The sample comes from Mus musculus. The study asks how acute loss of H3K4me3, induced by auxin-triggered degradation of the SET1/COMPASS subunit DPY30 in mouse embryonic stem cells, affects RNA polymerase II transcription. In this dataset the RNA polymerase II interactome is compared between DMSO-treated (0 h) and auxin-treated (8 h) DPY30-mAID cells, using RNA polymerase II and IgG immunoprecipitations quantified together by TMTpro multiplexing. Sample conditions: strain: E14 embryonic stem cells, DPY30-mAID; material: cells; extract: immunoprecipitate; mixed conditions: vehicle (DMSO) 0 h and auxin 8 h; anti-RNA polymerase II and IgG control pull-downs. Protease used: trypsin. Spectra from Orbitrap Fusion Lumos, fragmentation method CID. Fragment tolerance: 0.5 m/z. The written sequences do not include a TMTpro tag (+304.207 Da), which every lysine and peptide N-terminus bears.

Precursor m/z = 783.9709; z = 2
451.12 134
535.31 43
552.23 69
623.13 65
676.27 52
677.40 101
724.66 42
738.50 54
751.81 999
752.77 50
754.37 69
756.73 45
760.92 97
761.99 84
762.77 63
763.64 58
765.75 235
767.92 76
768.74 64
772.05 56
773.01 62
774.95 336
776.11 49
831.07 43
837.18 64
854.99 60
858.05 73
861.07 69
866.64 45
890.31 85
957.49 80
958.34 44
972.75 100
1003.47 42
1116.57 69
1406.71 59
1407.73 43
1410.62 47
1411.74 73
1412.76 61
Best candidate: ENGAVDIIK
Match confidence: 99%
Also possible: n/a
Molecular formula: C57[13C]14H121N13[15N]4O21
Matched intensity: 19%
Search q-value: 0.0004
Protein: LINE-1 type transposase domain-containing protein 1 (L1td1, Q587J6)
Location: 633-641
Taxon: Mus musculus
Observed mass: 1565.927 Da
Stretches of unproven order: E1-A4, V5-D6
Peak labels:
774.95,prec-H2O++
451.12,y1
677.40,y3
890.31,b6
676.27,b4
1003.47,b7